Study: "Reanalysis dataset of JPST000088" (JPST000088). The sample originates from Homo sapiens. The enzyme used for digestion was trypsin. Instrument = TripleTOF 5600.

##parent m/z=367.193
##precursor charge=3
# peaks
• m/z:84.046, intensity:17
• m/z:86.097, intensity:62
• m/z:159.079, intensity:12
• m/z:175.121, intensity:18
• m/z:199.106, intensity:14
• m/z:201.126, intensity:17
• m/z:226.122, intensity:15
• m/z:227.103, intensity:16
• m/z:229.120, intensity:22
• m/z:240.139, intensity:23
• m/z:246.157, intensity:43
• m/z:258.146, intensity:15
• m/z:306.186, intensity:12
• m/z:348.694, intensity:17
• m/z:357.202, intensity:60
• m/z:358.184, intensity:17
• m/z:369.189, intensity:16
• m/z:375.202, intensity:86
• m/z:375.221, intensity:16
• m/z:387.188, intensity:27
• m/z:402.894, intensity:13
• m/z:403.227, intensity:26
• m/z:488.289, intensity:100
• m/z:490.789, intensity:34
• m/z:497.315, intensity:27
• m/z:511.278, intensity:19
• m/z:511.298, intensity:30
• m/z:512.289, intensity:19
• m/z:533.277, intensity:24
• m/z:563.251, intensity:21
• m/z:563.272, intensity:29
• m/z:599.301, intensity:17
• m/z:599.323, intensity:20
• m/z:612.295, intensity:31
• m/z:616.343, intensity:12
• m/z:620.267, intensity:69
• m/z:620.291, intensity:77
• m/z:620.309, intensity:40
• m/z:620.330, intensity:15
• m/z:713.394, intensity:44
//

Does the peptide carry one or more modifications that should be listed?
None.

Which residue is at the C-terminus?
Arginine (R)

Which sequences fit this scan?
- GTVEPQLEAR (prob. 90%)

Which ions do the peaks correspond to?
84.046 Imm-E-H2O, 86.097 Imm-L/I, 159.079 b(2), 175.121 y(1), 226.122 internal-PQ, 227.103 internal-EP, 229.120 internal-VE, 240.139 b(3)-H2O, 246.157 y(2), 258.146 b(3), 348.694 y(6)-NH3^2, 357.202 y(6)^2, 375.202 y(3), 387.188 b(4), 488.289 y(4), 599.323 y(5)-NH3, 612.295 b(6), 616.343 y(5), 713.394 y(6)

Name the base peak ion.
That peak, m/z 488.289, is y(4): the last 4 residues (LEAR), charge 1+.

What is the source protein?
Filamin-A (FLNA, P21333), residues 428 to 437.